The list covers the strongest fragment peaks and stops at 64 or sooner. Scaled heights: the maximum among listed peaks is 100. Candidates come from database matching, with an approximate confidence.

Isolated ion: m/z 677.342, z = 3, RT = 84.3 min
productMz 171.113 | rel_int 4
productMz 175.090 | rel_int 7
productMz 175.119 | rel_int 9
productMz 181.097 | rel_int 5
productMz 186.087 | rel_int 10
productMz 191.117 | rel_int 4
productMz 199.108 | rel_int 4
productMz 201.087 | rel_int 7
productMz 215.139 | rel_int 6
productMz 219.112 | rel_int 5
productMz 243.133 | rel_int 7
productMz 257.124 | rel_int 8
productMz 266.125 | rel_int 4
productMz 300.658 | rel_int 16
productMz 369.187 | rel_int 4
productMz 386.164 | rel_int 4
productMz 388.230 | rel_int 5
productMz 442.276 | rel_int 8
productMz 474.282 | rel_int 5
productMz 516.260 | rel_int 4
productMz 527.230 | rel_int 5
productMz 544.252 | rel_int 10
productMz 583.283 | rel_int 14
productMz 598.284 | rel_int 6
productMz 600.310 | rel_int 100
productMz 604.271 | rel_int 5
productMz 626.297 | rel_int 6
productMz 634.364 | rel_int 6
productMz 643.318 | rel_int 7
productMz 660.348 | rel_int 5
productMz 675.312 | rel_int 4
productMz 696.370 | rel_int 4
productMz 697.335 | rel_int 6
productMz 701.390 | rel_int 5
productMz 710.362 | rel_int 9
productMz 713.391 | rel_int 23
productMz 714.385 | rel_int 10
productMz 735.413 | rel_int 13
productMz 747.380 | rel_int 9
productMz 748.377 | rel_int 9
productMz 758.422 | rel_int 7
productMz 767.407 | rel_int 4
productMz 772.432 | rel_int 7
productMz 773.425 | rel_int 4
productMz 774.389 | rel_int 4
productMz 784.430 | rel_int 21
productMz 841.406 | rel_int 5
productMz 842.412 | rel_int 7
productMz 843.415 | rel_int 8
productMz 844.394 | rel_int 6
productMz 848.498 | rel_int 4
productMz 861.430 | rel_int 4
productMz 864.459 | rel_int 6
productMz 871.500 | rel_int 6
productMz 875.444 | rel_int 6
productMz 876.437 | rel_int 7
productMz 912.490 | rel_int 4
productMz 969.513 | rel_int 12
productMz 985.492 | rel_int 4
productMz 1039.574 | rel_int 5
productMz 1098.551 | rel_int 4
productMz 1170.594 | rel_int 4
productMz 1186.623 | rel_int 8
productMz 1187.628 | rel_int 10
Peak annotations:
388.230: y3 +RVN
600.310: y5 +PD
300.658: y5++
713.391: y6 +L
784.430: y7 +A
912.490: y8 +Q
969.513: y9 +G
1098.551: y10 +E
544.252: b5
643.318: b6 +V
861.430: b8 +AF
583.283: y5-NH3
696.370: y6-NH3
767.407: y7-NH3
527.230: b5-NH3
626.297: b6-NH3
697.335: b7-NH3
843.415: b8-H2O
844.394: b8-NH3
175.090: a2
516.260: a5
171.113: int VA
186.087: int GQ
191.117: int AF-CO
201.087: int AE
219.112: int AF
257.124: int GQA
369.187: int PDR
386.164: int AEGQ
Leading candidate: AMNNLVAFAEGQALPDRVN
Estimated probability: 99%
Close rivals: n/a
Mods: none; Elemental formula: C87H140N26O28S; Theoretical neutral mass: 2029.0051 Da; Explained intensity: 59%; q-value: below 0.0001; Protein: D-isomer specific 2-hydroxyacid dehydrogenase, NAD-binding protein (Pden_2196, A1B444); Position in protein: 298-316; Protein's organism: Paracoccus denitrificans

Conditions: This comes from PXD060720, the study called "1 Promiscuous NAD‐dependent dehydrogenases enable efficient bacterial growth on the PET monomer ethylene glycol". Taxonomy: Paracoccus denitrificans SD1. The enzyme used for digestion was trypsin. Instrument used: Orbitrap Exploris 480. Fragmentation used: HCD.